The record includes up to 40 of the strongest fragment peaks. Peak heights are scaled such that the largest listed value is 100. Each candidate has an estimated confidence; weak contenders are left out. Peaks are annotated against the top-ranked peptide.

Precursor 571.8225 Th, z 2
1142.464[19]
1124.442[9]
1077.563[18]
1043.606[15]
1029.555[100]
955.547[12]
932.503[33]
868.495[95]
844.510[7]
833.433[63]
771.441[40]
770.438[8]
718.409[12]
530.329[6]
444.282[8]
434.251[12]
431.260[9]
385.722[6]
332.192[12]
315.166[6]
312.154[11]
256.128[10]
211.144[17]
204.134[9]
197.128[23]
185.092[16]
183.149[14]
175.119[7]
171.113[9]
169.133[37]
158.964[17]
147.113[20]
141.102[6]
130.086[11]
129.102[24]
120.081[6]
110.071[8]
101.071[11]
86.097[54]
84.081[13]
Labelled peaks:
147.113  y1
204.134  y2
332.192  y3
431.260  y4
530.329  y5
718.409  y7
833.433  y8
932.503  y9
1029.555  y10
211.144  b2
129.102  y1-H2O
130.086  y1-NH3
315.166  y3-NH3
183.149  a2
169.133  internal PV-CO
197.128  internal PV
312.154  internal PVD
84.081  imm(K-NH3)
86.097  imm(L/I)
101.071  imm(Q)
Peptide candidates: {"IPVDSTVVQGK": 0.99}
Mods: none | Chemical formula: C50H87N13O17 | Monoisotopic mass: 1141.6343 Da | Precursor error: -3.4 ppm | Cleavages seen: 9 of 10 | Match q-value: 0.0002 | Protein match: Copper-exporting P-type ATPase A (copA1, A0A060HNB6) | Location: 330-340 | Species: Nitrososphaera viennensis | Precursor neutral mass: 1141.630 Da | Residues the ladder does not order: S5-T6

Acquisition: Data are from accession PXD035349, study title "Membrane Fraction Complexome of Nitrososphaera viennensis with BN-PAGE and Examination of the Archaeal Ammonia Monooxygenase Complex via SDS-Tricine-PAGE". The biological material was derived from Nitrososphaera viennensis EN76. Proteins were proteolysed with trypsin. Instrument used: Q Exactive HF. Processing: isotope clusters collapsed and converted to charge 1; other peaks left as measured.